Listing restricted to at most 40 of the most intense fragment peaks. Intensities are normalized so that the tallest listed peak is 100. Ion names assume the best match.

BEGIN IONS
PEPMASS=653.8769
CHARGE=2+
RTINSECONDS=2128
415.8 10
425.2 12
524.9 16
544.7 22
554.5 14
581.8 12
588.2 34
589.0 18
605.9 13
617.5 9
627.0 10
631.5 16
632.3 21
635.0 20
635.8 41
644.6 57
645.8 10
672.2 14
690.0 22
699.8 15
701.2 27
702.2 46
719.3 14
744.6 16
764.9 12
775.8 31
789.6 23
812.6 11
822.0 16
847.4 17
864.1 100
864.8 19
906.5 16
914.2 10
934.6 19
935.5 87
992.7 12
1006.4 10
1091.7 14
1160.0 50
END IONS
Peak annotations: {"588.2": "y6", "935.5": "y9 +AYL", "1006.4": "y10 +A", "719.3": "b7", "847.4": "b9 +GA", "934.6": "b10 +S", "425.2": "b5-H2O", "701.2": "b7-H2O or y7", "644.6": "precursor-H2O^2"}
Proposed sequence: VSNAAYLGASLLK
Probability correct: 0.99
Modifications: none | Mass error: +7.6 ppm | Intensity explained: 29% | Backbone bonds with an ion: 5 of 12 | Order taken from the database: V1-N3, A5-L7, G8-A9, L11-K13

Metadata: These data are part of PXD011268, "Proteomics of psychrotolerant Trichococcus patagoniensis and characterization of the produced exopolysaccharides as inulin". Taxonomy: Trichococcus patagoniensis. Experimental condition: strain: DSM 18806T; material: cells; treatment: growth at 0 °C; extract: French press lysate, in-gel tryptic digest; fraction: gel slice c. The peptides result from digestion with trypsin. The instrument in this experiment was LTQ Orbitrap; ions were fragmented by CID. Fragment m/z values are accurate only to about 0.5.